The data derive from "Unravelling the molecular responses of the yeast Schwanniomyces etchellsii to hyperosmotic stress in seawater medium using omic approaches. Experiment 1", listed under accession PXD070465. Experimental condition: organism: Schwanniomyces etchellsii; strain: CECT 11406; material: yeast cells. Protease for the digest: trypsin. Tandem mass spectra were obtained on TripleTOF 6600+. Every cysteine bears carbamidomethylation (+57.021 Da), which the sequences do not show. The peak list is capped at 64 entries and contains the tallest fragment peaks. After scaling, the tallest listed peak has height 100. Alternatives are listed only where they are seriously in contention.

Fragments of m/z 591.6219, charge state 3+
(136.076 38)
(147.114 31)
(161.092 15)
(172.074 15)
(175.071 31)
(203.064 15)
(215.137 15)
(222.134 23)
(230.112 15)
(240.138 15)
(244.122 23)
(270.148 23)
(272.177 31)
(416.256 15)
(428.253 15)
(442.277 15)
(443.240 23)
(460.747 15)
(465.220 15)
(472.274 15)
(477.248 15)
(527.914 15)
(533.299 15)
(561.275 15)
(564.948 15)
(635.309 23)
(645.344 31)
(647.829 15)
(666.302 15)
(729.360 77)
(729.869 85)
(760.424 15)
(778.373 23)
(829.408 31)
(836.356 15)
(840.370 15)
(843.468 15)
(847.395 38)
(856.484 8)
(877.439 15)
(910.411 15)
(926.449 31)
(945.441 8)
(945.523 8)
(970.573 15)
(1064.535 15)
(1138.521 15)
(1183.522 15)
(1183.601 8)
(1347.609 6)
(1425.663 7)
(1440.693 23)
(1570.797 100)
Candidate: DSIYRPDPNYYLEK (99%)
Formula: C81H117N19O26
Bond coverage: 7 of 13
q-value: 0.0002
Neutral mass: 1771.844 Da
Residues whose order the peaks leave open: D1-S2, P6-D7, N9-E13
Peak assignments: 1570.797 (y12+) | 729.360 (y11++) | 136.076 (imm. Y) | 847.395 (b7+) | 147.114 (y1+) | 175.071 (a2+) | 829.408 (y6+) | 926.449 (y7+) | 635.309 (b5+) | 1440.693 (y11-NH3+) | 203.064 (b2+) | 647.829 (y10++) | 1138.521 (y9+)